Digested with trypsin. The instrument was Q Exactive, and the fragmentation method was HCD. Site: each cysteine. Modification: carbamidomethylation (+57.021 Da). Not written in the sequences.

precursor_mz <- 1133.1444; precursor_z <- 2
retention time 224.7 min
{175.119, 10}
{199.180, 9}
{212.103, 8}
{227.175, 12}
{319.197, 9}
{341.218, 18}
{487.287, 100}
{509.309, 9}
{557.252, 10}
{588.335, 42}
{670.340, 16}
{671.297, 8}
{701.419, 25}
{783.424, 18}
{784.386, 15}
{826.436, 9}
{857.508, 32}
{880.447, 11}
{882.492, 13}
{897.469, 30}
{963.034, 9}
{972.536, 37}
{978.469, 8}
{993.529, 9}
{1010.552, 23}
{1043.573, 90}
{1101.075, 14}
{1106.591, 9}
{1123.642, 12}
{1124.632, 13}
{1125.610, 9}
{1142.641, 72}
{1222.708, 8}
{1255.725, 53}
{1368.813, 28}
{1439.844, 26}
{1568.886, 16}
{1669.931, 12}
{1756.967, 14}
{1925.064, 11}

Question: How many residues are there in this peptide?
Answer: Number of residues: 23.

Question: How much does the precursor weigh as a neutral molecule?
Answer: 2264.274 Da; that is (m/z − 1.00728) times 2.

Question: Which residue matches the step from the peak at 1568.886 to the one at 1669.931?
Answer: gap=101.045; residue=threonine (T); residue mass=101.048

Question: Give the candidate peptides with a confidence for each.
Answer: LLNPASTEALLVADGVLTPATAK
Conf.: probable

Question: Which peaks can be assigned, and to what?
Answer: 487.287 y(5), 1043.573 y(11), 1142.641 y(12), 1255.725 y(13), 588.335 y(6), 972.536 y(10), 857.508 y(9), 897.469 b(9), 1368.813 y(14), 1439.844 y(15), 701.419 y(7), 1010.552 b(10), 341.218 b(3), 1568.886 y(16), 1756.967 y(18), 1124.632 precursor-NH3++, 227.175 b(2), 1123.642 b(11), 1669.931 y(17), 880.447 b(9)-NH3, 1925.064 y(20), 963.034 y(20)++, 1125.610 y(12)-NH3, 199.180 a(2), 826.436 b(8), 993.529 b(10)-NH3, 509.309 b(5), 319.197 y(3), 1222.708 b(12), 212.103 int. NP